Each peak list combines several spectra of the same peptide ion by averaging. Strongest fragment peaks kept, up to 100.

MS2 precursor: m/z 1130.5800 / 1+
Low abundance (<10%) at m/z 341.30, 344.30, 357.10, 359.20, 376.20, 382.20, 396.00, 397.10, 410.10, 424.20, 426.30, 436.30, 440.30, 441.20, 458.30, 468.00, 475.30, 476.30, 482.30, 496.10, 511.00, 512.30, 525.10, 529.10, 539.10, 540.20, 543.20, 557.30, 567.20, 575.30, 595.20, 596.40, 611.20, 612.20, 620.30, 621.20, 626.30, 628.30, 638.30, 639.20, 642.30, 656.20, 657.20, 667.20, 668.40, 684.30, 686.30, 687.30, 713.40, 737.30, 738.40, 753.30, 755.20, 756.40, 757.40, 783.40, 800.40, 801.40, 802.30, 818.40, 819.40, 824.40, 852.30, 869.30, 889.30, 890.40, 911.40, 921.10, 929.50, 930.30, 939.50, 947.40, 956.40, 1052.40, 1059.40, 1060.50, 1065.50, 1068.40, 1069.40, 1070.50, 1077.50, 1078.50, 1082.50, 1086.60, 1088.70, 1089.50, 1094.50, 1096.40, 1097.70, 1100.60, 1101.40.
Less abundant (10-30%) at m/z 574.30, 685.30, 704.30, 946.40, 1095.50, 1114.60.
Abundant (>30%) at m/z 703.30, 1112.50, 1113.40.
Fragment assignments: y5 at 574.30; y6 +E at 703.30; y9 +GAD at 946.40; y6-H2O at 685.30; b7-H2O at 638.30; b8-H2O at 737.30; parent-H2O at 1112.50; parent-NH3 at 1113.40; y5 13C at 575.30; b7-H2O 13C at 639.20; y6 13C at 704.30; b8-H2O 13C at 738.40; y9 13C at 947.40
Likeliest peptide: ALGADEVVNSR, 0.99
Molecular formula: C46H79N15O18
Theoretical neutral mass: 1129.5728 Da
Explained intensity: 59%
Backbone bonds with an ion: 3 of 10
Source protein: Aldehyde reductase YahK (yahK, P75691)
Organism: Escherichia coli
Order taken from the database: A1-L2, G3-D5, V7-R11

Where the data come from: The sample comes from Escherichia coli. Precursors were fragmented using CID. Fragment tolerance: 0.5 m/z.